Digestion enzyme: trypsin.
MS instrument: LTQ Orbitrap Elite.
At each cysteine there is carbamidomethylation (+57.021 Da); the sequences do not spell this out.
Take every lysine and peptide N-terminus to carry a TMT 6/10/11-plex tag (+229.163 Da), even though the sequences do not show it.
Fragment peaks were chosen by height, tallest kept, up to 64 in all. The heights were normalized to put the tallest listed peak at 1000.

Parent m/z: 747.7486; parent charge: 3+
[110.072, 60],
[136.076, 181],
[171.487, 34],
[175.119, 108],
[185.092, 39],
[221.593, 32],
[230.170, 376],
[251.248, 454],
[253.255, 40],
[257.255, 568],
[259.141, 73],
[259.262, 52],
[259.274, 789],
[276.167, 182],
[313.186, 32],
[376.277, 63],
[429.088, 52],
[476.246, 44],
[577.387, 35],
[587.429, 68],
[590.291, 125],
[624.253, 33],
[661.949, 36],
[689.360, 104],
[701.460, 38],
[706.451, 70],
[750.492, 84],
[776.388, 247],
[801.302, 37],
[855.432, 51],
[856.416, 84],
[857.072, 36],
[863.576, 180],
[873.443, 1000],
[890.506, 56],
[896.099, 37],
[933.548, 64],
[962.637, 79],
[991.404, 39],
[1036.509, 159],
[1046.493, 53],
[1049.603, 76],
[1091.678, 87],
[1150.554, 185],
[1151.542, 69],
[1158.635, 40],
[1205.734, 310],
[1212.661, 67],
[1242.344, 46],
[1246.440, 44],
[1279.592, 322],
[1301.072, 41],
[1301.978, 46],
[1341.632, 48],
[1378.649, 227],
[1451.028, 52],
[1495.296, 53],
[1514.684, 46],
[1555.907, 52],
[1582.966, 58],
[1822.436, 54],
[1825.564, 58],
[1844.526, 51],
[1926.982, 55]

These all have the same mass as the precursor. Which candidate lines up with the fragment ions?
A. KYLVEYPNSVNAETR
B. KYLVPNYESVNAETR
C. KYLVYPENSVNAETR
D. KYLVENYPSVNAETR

D, KYLVENYPSVNAETR.

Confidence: firm
Assigned peaks:
136.076	Imm-Y
175.119	y1
185.092	internal-PS
230.170	cleaved tag
259.141	y2-NH3
276.167	y2
476.246	y4
587.429	b1
590.291	y5
689.360	y6
750.492	b2
776.388	y7
855.432	y8-H2O
856.416	y8-NH3
863.576	b3
873.443	y8
962.637	b4
1036.509	y9
1091.678	b5
1150.554	y10
1205.734	b6
1279.592	y11
1378.649	y12